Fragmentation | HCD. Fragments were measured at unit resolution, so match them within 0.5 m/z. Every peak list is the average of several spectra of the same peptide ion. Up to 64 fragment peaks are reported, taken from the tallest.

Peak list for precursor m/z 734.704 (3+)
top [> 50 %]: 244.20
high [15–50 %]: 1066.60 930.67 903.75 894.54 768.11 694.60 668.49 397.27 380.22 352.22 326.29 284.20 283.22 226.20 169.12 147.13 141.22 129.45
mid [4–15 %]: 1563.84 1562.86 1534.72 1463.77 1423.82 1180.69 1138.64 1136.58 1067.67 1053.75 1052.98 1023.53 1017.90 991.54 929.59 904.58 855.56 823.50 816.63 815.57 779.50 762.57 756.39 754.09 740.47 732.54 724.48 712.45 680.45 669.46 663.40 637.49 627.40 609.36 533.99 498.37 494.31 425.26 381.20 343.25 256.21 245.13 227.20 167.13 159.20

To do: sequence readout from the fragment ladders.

The neutral mass calculated from the precursor m/z 734.704 and charge 3+ is 2201.090 Da.

Reading the y ions from the C-terminus, with water plus a proton (19.018) as the start:
y1 147.13: +128.11 = K/Q
y2 244.20: +97.07 = P
y3 343.25: +99.05 = V
y? 668.49: +325.24 = a gap that this step does not resolve
y? 815.57: +147.08 = F
y? 929.59: +114.02 = N
y? 1066.60: +137.01 = H
y? 1423.82: +357.22 = a gap that this step does not resolve
Difference between MH+ and the last y ion: 778.28 = a gap that this step does not resolve

b ions in order from the N-terminus, measured from a proton (1.007):
b2 169.12: +168.11 = maybe A + P; order not shown
b3 226.20: +57.08 = G
b4 283.22: +57.02 = G
b5 397.27: +114.05 = N
b6 494.31: +97.04 = P
b7 680.45: +186.14 = W
b8 779.50: +99.05 = V
b10 1023.53: +244.03 = maybe D + E, or F + P, or L/I + M, or M(+15.99) + P; order not shown
b11 1136.58: +113.05 = L/I
b? 1534.72: +398.14 = a gap that this step does not resolve

What the steps support is {168.11}GGNPWV{244.03}LHNF{325.24}VP(K/Q); they leave the rest open. Leu and Ile weigh the same, so both are written L.

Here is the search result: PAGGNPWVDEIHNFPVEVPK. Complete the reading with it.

Gap 168.11 -> PA (168.090)
Gap 244.03 -> DE (244.070)
Gap 325.24 -> PVE (325.164)
The whole peptide comes to 2201.091 Da, against 2201.090 measured.

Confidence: very high, 99%
Peak labels:
141.22: a2
147.13: y1
159.20: W immonium
169.12: b2
226.20: b3
244.20: y2
283.22: b4
326.29: y3-NH3
343.25: y3
380.22: b5-NH3
381.20: b5-NH3 13C
397.27: b5
494.31: b6
533.99: y9^2+
637.49: b12^2+
663.40: b7-NH3
668.49: y6
669.46: y6 13C
680.45: b7
694.60: b13^2+
712.45: y12^2+
768.11: b14^2+
779.50: b8
815.57: y7
894.54: b9 or y15-H2O^2+
903.75: y15^2+
929.59: y8
930.67: b17^2+
1017.90: y18^2+
1023.53: b10
1052.98: y19^2+
1066.60: y9
1067.67: y9 13C
1136.58: b11
1423.82: y12
1534.72: b14